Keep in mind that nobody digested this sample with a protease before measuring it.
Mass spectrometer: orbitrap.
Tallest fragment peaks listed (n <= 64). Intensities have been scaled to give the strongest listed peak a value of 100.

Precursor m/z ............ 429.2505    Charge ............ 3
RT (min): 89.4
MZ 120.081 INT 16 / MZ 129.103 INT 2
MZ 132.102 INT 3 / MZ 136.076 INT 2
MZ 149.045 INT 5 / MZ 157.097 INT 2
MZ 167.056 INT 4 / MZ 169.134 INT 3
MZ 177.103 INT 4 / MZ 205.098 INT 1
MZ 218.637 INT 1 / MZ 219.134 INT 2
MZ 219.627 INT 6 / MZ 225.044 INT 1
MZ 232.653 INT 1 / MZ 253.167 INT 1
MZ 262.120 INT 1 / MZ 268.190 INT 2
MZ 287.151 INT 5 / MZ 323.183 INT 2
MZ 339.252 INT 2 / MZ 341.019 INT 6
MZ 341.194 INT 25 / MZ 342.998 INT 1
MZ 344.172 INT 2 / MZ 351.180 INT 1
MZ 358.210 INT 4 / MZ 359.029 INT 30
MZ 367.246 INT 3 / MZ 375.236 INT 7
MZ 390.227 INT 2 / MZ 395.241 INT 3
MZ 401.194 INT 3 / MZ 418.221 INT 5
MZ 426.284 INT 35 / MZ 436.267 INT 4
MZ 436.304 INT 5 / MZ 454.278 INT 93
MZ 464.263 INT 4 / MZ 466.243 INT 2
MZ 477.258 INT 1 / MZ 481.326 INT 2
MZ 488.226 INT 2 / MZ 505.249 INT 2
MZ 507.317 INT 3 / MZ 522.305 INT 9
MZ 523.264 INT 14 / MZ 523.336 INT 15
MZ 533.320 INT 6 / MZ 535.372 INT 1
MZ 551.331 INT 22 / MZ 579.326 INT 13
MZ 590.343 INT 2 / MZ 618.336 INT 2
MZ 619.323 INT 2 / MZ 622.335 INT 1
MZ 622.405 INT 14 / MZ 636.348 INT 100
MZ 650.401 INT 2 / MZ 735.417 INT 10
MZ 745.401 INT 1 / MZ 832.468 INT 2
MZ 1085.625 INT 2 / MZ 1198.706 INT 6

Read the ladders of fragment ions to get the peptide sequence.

Precursor (3+) at m/z 429.2505: neutral mass 1284.730 Da.

y-ion series, C-terminus onward, starting at 19.018 (water plus a proton):
y1 132.102: +113.084 = L/I
y2 219.134: +87.032 = S
y3 375.236: +156.102 = R
y4 522.305: +147.069 = F
y5 579.326: +57.021 = G
y6 636.348: +57.022 = G
y7 735.417: +99.069 = V
y8 832.468: +97.051 = P
y(n) 1198.706: +366.238 = a gap of unknown composition
The whole peptide (MH+) lies 87.03 above the last y ion, matching S

For the b series, read from the N-terminus and start from a proton (1.007):
b(n) 341.194: +340.187 = a gap of unknown composition
b(n) 454.278: +113.084 = L/I
b(n) 551.331: +97.053 = P
b(n) 650.401: +99.070 = V

Between the cleavages of b 341.194 and y 1198.706, by the precursor mass: 253.16 = a gap, perhaps P + R

From these steps alone: S{253.16}LPVGGFRSL. Read L as L or I.

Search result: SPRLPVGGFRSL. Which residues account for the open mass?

- PR: calculated 253.154, observed 253.16
Total: 1284.730 Da calculated, 1284.730 Da from the precursor.

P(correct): 0.99
Annotated peaks: 636.348 (y6), 454.278 (b4), 426.284 (a4), 341.194 (b3), 551.331 (b5), 120.081 (Imm-F), 523.336 (a5), 622.405 (a6), 579.326 (y5), 735.417 (y7), 522.305 (y4), 375.236 (y3), 1198.706 (y11), 533.320 (b5-H2O), 418.221 (int GGFR), 358.210 (y3-NH3), 436.267 (b4-H2O), 177.103 (int GF-CO), 367.246 (int PRL), 132.102 (y1), 650.401 (b6), 323.183 (b3-H2O), 618.336 (y6-H2O), 157.097 (a2), 619.323 (y6-NH3), 832.468 (y8), 219.134 (y2), 205.098 (int GF), 262.120 (int GGF), 218.637 (b4-H2O++)